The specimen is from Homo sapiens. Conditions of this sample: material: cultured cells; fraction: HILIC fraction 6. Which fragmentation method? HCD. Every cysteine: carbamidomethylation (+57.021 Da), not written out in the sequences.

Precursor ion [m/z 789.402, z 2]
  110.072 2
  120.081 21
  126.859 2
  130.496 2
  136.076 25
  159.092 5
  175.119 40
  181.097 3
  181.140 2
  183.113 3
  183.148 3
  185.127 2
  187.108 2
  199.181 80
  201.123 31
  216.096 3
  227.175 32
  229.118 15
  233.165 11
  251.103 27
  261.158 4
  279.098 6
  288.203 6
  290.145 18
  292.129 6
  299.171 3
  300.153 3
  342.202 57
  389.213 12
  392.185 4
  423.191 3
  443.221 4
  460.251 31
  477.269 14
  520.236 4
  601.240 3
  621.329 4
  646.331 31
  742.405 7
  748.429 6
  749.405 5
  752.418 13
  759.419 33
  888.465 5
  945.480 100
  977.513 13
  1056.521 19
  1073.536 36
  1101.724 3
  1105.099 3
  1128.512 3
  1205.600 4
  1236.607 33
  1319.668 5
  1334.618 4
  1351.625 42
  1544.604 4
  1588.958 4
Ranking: {"LLDYQGELWAVDR": "99%"}
Formula: C72H108N18O22
Calculated mass: 1576.7886 Da
Explained intensity: 81%
Source protein: 1-phosphatidylinositol 4,5-bisphosphate phosphodiesterase gamma-1 (PLCG1, P19174)
Protein's organism: Homo sapiens
Measured neutral mass: 1576.789 Da
Annotated peaks: 175.119 y1; 290.145 y2; 389.213 y3; 460.251 y4; 646.331 y5; 759.419 y6; 888.465 y7; 945.480 y8; 1073.536 y9; 1236.607 y10; 1351.625 y11; 227.175 b2; 342.202 b3; 443.221 y4-NH3; 1056.521 y9-NH3; 199.181 a2; 201.123 int LD-CO; 229.118 int LD; 251.103 int DY-CO; 279.098 int DY; 292.129 int YQ; 300.153 int GEL; 392.185 int LDY; 520.236 int LDYQ; 136.076 Y immonium; 159.092 W immonium